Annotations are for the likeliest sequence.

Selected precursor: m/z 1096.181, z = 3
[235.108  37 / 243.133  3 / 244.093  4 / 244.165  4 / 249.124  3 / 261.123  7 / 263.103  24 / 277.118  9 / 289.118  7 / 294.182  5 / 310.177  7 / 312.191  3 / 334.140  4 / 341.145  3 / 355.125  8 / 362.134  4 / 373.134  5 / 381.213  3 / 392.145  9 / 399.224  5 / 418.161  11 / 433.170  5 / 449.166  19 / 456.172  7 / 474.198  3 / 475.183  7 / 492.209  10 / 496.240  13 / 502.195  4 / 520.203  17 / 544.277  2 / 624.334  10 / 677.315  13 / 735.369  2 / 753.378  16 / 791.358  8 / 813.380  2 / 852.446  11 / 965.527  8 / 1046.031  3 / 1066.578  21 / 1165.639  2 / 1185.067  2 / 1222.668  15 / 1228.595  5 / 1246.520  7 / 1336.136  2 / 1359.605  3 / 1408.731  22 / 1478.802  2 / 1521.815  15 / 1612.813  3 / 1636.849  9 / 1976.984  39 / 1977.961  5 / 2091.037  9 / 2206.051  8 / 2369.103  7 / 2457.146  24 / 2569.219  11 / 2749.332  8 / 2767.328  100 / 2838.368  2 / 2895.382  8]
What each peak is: y2 +YK = 310.177; y4 +GE = 496.240; y5 +K = 624.334; y6 +E = 753.378; y7 +V = 852.446; y8 +L = 965.527; y9 +T = 1066.578; y10 +V = 1165.639; y11 +G = 1222.668; y13 +GE = 1408.731; y14 +L = 1521.815; y15 +D = 1636.849; y18 +PNE = 1976.984; y19 +N = 2091.037; y20 +D = 2206.051; y21 +Y = 2369.103; y21^2 = 1185.067; y23 +LS = 2569.219; y25 +PT = 2767.328; y26 +A = 2838.368; y27 +G = 2895.382; b2 +DF = 263.103; b3 +E = 392.145; b4 +G = 449.166; b5 +A = 520.203; y6-H2O = 735.369; y25-H2O = 2749.332; b5-H2O = 502.195; b8-H2O = 813.380; a2 = 235.108; a5 = 492.209; internal NE = 244.093; internal FE-CO = 249.124; internal FE = 277.118; internal PTL-H2O = 294.182; internal PTL = 312.191; internal FEG = 334.140; internal PNE = 341.145; internal PTLS = 399.224; internal PNED = 456.172; internal PTLSYD = 677.315
Suggested sequence: DFEGAPTLSYDNPNEDLGEGVTLVEKGEYK (prob. 99%)
Modifications: none
Calculated mass: 3285.5201 Da
Share of listed intensity explained: 80%
Bonds covered: 21 of 29
From protein: Zinc-ribbon domain-containing protein (NVIE_024670, A0A060HTD4)
Protein's organism: Nitrososphaera viennensis
Observed mass: 3285.521 Da
Residues whose order the peaks leave open: D1-F2, P6-T7, L8-S9, P13-E15, G18-E19, G27-E28, Y29-K30

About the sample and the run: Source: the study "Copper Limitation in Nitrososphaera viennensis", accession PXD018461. Material from Nitrososphaera viennensis EN76 was analysed. The protease here was trypsin. What were the spectra measured on? Q Exactive Plus. Processing: isotope clusters collapsed and converted to charge 1; other peaks left as measured.